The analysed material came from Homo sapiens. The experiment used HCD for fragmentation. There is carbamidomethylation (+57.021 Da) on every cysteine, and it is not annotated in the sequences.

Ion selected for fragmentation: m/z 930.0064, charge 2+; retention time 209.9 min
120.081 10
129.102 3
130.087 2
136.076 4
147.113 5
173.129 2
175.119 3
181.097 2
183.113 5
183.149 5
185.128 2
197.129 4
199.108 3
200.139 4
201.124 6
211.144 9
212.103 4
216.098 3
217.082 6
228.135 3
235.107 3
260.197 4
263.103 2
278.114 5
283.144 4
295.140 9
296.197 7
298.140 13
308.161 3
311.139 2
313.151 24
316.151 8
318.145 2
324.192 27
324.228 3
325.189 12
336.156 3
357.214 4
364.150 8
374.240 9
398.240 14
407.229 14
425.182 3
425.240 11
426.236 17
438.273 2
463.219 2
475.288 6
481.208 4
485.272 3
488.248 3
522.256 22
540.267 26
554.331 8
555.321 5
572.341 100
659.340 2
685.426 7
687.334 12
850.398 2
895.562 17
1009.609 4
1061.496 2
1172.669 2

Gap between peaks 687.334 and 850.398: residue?
The step is 163.064; tyrosine (Y) has residue mass 163.063 and matches it.

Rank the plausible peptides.
[-17.0265]-QIVTDFYNPLIPTNIK, 99%

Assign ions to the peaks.
120.081 [F immonium], 129.102 [y1-H2O], 130.087 [y1-NH3], 136.076 [Y immonium], 147.113 [y1], 173.129 [int VT-CO], 181.097 [int PT-H2O], 183.113 [int VT-H2O], 183.149 [int PL-CO], 197.129 [a2], 199.108 [int PT], 200.139 [int NI-CO], 201.124 [int VT], 211.144 [int PL], 212.103 [int NP], 216.098 [int TN], 217.082 [int TD], 228.135 [int NI], 235.107 [int DF-CO], 260.197 [y2], 263.103 [int DF], 278.114 [int YN], 283.144 [int FY-CO], 295.140 [int PTN-H2O], 296.197 [a3], 298.140 [int VTD-H2O], 311.139 [int FY], 313.151 [int PTN], 316.151 [int VTD], 324.192 [b3], 324.228 [int PLI], 325.189 [int NPL], 357.214 [y3-NH3], 364.150 [int TDF], 374.240 [y3], 407.229 [b4-H2O], 425.182 [int FYN], 425.240 [b4], 426.236 [int IPTN], 438.273 [int NPLI], 463.219 [int VTDF], 475.288 [y4], 488.248 [int YNPL], 522.256 [b5-H2O], 540.267 [b5], 554.331 [y5-H2O], 572.341 [y5], 659.340 [a6], 685.426 [y6], 687.334 [b6], 850.398 [b7], 895.562 [y8], 1009.609 [y9], 1061.496 [b9], 1172.669 [y10]

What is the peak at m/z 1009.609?
m/z 1009.609: y9, the last 9 residues (NPLIPTNIK), charge 1+.

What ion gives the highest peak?
m/z 572.341, ion y5, the last 5 residues (PTNIK), charge 1+.

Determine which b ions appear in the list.
b3, b4, b5, b6, b7 and b9.

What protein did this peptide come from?
Claudin-7 (CLDN7, O95471), residues 143 to 158.